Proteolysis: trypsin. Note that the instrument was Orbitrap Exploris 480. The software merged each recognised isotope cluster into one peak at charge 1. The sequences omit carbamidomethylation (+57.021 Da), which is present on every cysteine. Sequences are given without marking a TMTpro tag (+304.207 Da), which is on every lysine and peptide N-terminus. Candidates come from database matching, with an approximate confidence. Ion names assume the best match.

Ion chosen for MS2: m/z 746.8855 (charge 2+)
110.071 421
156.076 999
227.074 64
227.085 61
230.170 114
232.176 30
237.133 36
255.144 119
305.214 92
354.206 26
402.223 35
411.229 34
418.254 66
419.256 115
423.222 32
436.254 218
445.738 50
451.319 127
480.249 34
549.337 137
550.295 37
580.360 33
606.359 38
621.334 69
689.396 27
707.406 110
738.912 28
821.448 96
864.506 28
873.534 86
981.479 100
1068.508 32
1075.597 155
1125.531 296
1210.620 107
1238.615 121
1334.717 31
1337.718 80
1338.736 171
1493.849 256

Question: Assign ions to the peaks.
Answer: {"156.08": "y_1+ +H", "255.14": "y_2+ +V", "436.25": "b_1+ +M", "549.34": "b_2+ +I", "606.36": "b_3+ +G", "707.41": "b_4+ +T", "821.45": "b_5+ +N", "981.48": "b_6+ +C", "1068.51": "b_7+ +S", "1125.53": "b_8+ +G", "1238.62": "b_9+ +L", "237.13": "y_2-H2O+", "689.40": "b_4-H2O+", "1210.62": "a_9+", "110.07": "imm(H)", "305.21": "intact tag"}

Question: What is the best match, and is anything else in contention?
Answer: MIGTNCSGLVH (99%)